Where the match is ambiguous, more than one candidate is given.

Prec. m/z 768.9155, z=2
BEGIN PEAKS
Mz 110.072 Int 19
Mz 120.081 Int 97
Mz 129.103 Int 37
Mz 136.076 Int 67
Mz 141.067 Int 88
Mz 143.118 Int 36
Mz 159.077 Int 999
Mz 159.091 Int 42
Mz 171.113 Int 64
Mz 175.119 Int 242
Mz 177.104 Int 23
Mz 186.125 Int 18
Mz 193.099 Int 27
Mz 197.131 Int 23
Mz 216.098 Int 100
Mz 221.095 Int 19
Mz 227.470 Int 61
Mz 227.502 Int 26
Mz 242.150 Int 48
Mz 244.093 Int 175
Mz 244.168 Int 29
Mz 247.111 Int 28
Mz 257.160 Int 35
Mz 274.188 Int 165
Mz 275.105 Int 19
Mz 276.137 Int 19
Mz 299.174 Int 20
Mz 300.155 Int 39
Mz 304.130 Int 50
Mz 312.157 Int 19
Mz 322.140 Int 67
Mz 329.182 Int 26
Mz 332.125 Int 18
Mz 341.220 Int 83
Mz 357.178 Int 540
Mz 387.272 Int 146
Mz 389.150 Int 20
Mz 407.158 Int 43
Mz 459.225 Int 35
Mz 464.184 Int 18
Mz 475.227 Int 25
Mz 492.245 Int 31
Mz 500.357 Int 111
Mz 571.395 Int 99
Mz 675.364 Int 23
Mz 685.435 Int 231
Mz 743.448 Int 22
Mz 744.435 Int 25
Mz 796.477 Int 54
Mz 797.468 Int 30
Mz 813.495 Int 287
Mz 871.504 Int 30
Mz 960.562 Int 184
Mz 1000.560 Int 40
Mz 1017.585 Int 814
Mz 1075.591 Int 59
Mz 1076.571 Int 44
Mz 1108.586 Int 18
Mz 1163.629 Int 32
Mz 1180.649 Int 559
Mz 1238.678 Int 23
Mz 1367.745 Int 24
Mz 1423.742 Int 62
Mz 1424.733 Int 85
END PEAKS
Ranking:
#1 LGE(cam)YGFQNALIVR (confidence 0.80)
#2 (cam)-LGEYGFQNALIVR (confidence 0.10)
Same sequence; the site is what is uncertain.
From protein: Albumin (ALB, P02769); Neutral mass: 1535.816 Da
Annotation under the best match:
120.081 F immonium
136.076 Y immonium
143.118 a2
171.113 b2
175.119 y1
216.098 internal GE(cam)-CO
244.093 internal GE(cam)
257.160 y2-NH3
274.188 y2
276.137 internal FQ
299.174 internal NAL
329.182 a3
357.178 b3
387.272 y3
407.158 internal GE(cam)Y
500.357 y4
571.395 y5
685.435 y6
813.495 y7
960.562 y8
1000.560 y9-NH3
1017.585 y9
1163.629 y10-NH3
1180.649 y10
1423.742 y12

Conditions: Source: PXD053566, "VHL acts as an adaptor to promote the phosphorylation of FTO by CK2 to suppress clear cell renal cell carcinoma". This one is from Homo sapiens. The peptides come from proteins digested with trypsin. These are HCD spectra acquired on Q Exactive HF.